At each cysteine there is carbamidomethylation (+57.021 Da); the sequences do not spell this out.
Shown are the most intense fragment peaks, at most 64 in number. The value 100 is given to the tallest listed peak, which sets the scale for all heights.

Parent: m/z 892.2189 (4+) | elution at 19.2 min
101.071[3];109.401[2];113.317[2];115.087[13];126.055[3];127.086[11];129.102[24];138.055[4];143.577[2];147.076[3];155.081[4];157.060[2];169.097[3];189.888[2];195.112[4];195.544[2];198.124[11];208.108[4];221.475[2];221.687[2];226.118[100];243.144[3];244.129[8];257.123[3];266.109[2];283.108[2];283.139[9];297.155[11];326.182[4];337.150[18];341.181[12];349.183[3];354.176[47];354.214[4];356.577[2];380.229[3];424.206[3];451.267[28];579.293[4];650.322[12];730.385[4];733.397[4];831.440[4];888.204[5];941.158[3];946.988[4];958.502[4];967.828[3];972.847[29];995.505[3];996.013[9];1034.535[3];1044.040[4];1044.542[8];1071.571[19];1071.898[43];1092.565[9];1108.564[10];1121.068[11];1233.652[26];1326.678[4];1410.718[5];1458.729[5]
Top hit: PQQPQAPPAGKPQGPPPPPQGGRPPRPAQGQQPPQ
Est. probability: 0.90
Formula: C157H245N51O45 | Calculated mass: 3564.8451 Da | Precursor error: +0.4 ppm | Cleavages seen: 13 of 34 | Protein match: Basic salivary proline-rich protein 4 (PRB4, P10163) | Location: 276-310 | Protein's organism: Homo sapiens | Neutral mass: 3564.846 Da
Assignments:
101.071[3] "imm Q";109.401[2] "?";113.317[2] "?";115.087[13] "?";126.055[3] "?";127.086[11] "internal-GP-CO";129.102[24] "?";138.055[4] "?";143.577[2] "?";147.076[3] "y1";155.081[4] "internal-GP";157.060[2] "?";169.097[3] "internal-AP";189.888[2] "?";195.112[4] "internal-PP";195.544[2] "?";198.124[11] "a2";208.108[4] "b2-H2O";221.475[2] "?";221.687[2] "?";226.118[100] "b2";243.144[3] "?";244.129[8] "y2";257.123[3] "internal-QQ";266.109[2] "?";283.108[2] "?";283.139[9] "internal-PQG";297.155[11] "internal-PQA";326.182[4] "a3";337.150[18] "b3-NH3";341.181[12] "y3";349.183[3] "?";354.176[47] "b3";354.214[4] "internal-KPQ";356.577[2] "?";380.229[3] "?";424.206[3] "?";451.267[28] "internal-PPAGK";579.293[4] "b5";650.322[12] "b6";730.385[4] "?";733.397[4] "?";831.440[4] "?";888.204[5] "?";941.158[3] "?";946.988[4] "y18(2+)";958.502[4] "?";967.828[3] "?";972.847[29] "y29(3+)";995.505[3] "y19(2+)";996.013[9] "?";1034.535[3] "?";1044.040[4] "y20(2+)";1044.542[8] "y20(2+) M+1";1071.571[19] "y32(3+)";1071.898[43] "y32(3+) M+1";1092.565[9] "y21(2+)";1108.564[10] "?";1121.068[11] "y22(2+)";1233.652[26] "y24(2+)";1326.678[4] "?";1410.718[5] "?";1458.729[5] "?"

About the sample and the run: Derived from Homo sapiens. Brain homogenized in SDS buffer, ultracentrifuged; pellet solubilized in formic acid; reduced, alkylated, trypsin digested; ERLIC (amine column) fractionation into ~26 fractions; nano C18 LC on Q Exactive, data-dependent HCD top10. Recorded for this sample: run type: fraction series; material: post-mortem brain tissue; clinical group: dementia; fraction: ERLIC fraction 01. Peptide fragmentation: HCD.